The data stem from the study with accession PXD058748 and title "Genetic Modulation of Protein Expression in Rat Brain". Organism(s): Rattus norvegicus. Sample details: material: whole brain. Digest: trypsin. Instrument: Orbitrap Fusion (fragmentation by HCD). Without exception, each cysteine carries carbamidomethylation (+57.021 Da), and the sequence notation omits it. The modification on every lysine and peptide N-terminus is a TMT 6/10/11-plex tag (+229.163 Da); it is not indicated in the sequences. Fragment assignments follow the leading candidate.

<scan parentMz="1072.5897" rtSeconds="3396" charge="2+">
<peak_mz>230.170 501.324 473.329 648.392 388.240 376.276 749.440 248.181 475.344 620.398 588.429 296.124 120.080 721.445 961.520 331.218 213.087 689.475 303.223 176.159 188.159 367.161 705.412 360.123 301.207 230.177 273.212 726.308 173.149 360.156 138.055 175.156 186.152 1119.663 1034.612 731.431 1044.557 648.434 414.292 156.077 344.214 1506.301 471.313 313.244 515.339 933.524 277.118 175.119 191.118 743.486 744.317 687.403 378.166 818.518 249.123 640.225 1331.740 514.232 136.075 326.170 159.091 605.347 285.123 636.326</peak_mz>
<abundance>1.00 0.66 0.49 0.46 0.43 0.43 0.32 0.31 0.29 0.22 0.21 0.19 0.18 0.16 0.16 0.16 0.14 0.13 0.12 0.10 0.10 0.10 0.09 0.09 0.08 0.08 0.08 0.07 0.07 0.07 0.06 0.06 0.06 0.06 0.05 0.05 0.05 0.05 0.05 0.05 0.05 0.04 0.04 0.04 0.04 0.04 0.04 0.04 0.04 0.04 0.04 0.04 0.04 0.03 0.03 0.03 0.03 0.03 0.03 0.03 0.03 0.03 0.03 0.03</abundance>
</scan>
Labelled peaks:
ion	m/z
immonium F	120.080
internal-PD	213.087
cleaved tag	230.170
internal-FT	249.123
internal-FE	277.118
a1+	303.223
b1+	331.218
internal-PDM(ox)	360.123
internal-FET-H2O	360.156
y1+	376.276
internal-FET	378.166
b2+	388.240
a3+	473.329
y2+	475.344
b3+	501.324
y3+	588.429
a4+	620.398
b4+	648.392
y4+	689.475
a5+	721.445
b5-H2O+	731.431
b5+	749.440
y5+	818.518
a7+	933.524
b7+	961.520
b8-CH4SO+	1044.557
y8-CH4SO+	1119.663
y10-CH4SO+	1331.740
Call: TGLFTPDM(ox)AFETIVK
Chance of being right: 99%
Competing matches: none found
Modified residues: oxidation on M8
Mass error: +0.4 ppm
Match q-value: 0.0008
Protein: Isoform 5 of Dynamin-1 (Dnm1, P21575-5)
Protein's organism: Rattus norvegicus